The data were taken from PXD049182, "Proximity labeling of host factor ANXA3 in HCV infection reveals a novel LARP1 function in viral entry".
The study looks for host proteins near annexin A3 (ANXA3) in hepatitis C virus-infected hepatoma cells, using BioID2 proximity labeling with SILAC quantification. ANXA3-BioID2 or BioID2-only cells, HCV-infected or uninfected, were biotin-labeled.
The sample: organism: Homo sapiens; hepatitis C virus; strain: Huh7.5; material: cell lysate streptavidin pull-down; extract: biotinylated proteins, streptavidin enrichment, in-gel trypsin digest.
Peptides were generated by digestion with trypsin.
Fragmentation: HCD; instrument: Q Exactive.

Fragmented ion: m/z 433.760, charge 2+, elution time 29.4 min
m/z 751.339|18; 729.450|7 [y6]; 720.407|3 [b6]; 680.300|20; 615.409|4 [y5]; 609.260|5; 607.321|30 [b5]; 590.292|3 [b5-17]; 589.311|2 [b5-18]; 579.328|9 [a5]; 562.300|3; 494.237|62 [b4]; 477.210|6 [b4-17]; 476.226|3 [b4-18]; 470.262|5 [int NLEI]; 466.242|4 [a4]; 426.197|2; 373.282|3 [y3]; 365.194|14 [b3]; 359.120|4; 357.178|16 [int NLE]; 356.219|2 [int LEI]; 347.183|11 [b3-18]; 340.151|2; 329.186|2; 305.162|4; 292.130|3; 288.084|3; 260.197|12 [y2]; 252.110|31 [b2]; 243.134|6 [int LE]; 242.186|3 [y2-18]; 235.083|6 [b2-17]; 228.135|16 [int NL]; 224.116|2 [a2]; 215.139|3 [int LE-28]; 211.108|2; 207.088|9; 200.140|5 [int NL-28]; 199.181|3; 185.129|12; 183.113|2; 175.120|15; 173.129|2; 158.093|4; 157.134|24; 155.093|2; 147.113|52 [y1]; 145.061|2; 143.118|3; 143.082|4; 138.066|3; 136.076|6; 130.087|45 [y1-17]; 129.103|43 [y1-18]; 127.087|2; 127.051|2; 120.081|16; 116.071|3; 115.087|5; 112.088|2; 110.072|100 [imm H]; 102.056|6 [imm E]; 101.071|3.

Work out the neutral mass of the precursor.
865.505 Da = 2 × (m/z − 1.00728).

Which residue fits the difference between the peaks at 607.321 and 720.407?
The residue mass of leucine or isoleucine (L/I) is 113.084, which matches the gap of 113.086.

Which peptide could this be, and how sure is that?
HNLEIIK
Match probability: 99%
Runners-up: none

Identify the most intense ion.
The peak at m/z 110.072 is imm H: the immonium ion of histidine.

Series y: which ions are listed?
y1, y2, y3, y5 and y6.

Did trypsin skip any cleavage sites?
No site was missed.

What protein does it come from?
DNA-dependent protein kinase catalytic subunit (PRKDC, P78527, Homo sapiens), residues 2233 to 2239.